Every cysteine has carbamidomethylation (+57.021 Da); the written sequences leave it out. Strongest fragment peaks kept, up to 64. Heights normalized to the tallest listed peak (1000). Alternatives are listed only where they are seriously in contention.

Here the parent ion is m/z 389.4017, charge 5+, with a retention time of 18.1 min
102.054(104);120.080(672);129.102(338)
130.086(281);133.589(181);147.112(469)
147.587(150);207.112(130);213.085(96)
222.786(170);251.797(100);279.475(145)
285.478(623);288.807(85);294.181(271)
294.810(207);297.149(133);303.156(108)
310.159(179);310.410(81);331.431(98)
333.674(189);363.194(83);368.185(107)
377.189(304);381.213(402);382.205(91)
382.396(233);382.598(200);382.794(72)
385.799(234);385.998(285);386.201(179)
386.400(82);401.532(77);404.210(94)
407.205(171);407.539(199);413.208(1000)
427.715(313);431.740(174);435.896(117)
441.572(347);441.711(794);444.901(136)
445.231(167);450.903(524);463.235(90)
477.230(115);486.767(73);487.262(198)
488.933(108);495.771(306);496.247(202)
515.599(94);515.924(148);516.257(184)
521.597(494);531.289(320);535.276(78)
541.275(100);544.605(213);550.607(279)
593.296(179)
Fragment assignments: [(413.208, "b_10+++"), (441.711, "b_7++"), (120.080, "Imm-F"), (450.903, "b_11+++"), (521.597, "b_13+++"), (147.112, "y_1"), (381.213, "y_3"), (129.102, "y_1-H2O"), (531.289, "y_9++"), (495.771, "y_8++"), (377.189, "b_6++"), (385.998, "prec-NH3^5"), (130.086, "y_1-NH3"), (550.607, "b_14+++"), (294.181, "y_2"), (385.799, "prec-H2O^5"), (294.810, "b_7+++"), (487.262, "y_8-NH3++"), (333.674, "b_5++"), (593.296, "y_5"), (386.201, "prec-NH3^5 M+1"), (431.740, "y_7++"), (222.786, "b_5+++"), (147.587, "b_2++"), (297.149, "y_5++"), (477.230, "b_8++"), (368.185, "b_6-H2O++"), (102.054, "Imm-E"), (251.797, "b_6+++"), (213.085, "int(PD)"), (386.400, "prec-NH3^5 M+2"), (486.767, "y_8-H2O++")]
Leading candidate: RHTRDSEAQRLPDSFK (very strong, 99%)
Modifications: none; Calculated mass: 1941.9769 Da; Backbone bonds with an ion: 11 of 15

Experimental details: Taxon: Homo sapiens. Cleaved with trypsin. How were the ions fragmented? By HCD.